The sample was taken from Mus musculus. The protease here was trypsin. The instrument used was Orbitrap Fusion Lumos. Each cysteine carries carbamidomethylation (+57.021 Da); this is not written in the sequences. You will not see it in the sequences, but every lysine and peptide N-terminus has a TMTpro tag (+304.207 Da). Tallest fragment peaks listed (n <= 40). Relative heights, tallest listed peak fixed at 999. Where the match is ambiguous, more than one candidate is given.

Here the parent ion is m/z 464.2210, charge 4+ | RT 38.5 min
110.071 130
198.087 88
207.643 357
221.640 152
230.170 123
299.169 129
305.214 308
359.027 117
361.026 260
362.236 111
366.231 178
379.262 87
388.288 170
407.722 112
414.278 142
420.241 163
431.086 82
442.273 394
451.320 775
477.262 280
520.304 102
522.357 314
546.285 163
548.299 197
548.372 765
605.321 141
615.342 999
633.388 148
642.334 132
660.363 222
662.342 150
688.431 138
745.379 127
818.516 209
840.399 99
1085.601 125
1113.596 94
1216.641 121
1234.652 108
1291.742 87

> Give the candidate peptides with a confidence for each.
#1 HMS(+79.97)ES(+79.97)PNRK - 0.98

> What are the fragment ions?
mz,ion
110.071,Imm-H
221.640,b1(2+)
305.214,cleaved tag
414.278,a1
442.273,b1
451.320,y1
642.334,b3-H3PO4
818.516,y4

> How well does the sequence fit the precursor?
Referenced to the computed m/z of 464.2211, the error is -0.2 ppm.

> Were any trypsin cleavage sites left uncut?
Count: 1. Location: after R8.

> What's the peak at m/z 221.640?
The peak at m/z 221.640 is assigned to b1(2+), which represents the first residue (H), charge 2+.

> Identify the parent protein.
Peptidyl-prolyl cis-trans isomerase G (Ppig, A2AR02), residues 409 to 417.